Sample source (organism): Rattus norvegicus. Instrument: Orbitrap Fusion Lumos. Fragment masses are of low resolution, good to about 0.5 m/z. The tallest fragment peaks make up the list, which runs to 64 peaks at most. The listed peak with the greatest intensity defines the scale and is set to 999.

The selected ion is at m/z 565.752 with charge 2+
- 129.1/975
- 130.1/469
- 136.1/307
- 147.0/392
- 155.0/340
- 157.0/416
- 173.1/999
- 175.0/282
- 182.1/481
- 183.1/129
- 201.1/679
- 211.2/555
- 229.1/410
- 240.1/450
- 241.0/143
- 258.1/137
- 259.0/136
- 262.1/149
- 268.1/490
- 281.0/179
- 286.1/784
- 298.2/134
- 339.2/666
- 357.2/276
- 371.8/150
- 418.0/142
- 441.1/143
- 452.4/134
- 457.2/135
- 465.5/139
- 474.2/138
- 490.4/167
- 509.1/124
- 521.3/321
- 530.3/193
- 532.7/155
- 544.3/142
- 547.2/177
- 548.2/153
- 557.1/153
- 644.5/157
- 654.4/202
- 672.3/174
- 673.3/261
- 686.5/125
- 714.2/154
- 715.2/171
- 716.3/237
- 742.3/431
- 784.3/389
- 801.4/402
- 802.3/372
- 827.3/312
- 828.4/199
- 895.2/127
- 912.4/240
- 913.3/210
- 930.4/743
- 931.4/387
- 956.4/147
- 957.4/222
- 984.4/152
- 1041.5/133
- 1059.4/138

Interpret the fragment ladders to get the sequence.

The neutral mass calculated from the precursor m/z 565.752 and charge 2+ is 1129.489 Da.

From the C-terminus, the y series, with water plus one proton (19.018) as its origin:
y1 175.0: +156.0 = R
y2 262.1: +87.1 = S
y3 418.0: +155.9 = R
y4 547.2: +129.2 = E
y? 714.2: +167.0 = a gap of unknown composition
y? 827.3: +113.1 = L/I
y? 930.4: +103.1 = C
How far from the last y ion to MH+? 200.1 = a gap, perhaps A + E, or C + P, or L/I + S, or T + V

b series read N-terminus first; origin at a proton (1.007):
b2 201.1: +200.1 = a gap, perhaps A + E, or C + P, or L/I + S, or T + V
b? 956.4: +755.3 = a gap of unknown composition
How far from the last b ion to MH+ minus water? 156.1 = R

From these steps alone: (200.1 Da)CL(167.0 Da)ERSR. I and L are not distinguished.

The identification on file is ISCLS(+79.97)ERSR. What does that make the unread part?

IS accounts for the 200.1 gap (calc. 200.116).
S(+79.97) accounts for the 167.0 gap (calc. 166.998).
Peptide mass: 1129.495 Da (calculated).

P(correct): 95%
Peak identities: 157.0 y1-H2O | 173.1 a2 | 175.0 y1 | 201.1 b2 | 262.1 y2 | 286.1 b3-H2O | 418.0 y3 | 509.1 y8++ | 530.3 y4-NH3 | 547.2 y4 | 714.2 y5 | 827.3 y6 | 828.4 y6 isotope | 912.4 y7-H2O | 930.4 y7 | 931.4 y7 isotope | 956.4 b8